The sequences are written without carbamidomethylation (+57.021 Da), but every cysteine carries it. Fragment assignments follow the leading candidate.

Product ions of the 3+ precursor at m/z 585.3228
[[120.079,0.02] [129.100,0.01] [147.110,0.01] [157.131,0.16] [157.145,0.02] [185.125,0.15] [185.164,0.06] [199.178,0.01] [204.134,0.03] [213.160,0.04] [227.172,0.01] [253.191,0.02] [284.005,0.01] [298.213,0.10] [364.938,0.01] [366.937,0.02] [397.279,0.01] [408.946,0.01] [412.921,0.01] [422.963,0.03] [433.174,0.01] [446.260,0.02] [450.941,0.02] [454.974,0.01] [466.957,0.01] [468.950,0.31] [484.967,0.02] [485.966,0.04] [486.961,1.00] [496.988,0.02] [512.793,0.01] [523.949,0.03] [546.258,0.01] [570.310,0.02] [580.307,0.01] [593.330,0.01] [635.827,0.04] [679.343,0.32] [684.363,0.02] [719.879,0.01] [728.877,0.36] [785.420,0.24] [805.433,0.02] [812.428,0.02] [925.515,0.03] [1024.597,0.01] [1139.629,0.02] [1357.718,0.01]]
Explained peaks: y1 +K 147.110, y2 +G 204.134, y6 684.363, y7 +Q 812.428, y8 +I 925.515, y9 +V 1024.597, y9++ 512.793, y10++ +D 570.310, y11++ +M 635.827, y12++ +S 679.343, y13++ +V 728.877, y14++ +I 785.420, y14+++ 523.949, b2 +AL 185.125, b3 +I 298.213, b4 +V 397.279, y13-H2O++ 719.879, a2 157.131, int IV-CO 185.164, int IV 213.160, int VSMD 433.174
Sequence: ALIVSMDVIQHETIGK
Certainty: 0.99
Mods: none
Error: +1.2 ppm
Bonds covered: 11 of 15
Neutral mass: 1752.947 Da
Residues the ladder does not order: A1-L2, H11-I14

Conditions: Sample origin: Homo sapiens. Fragmentation technique: HCD.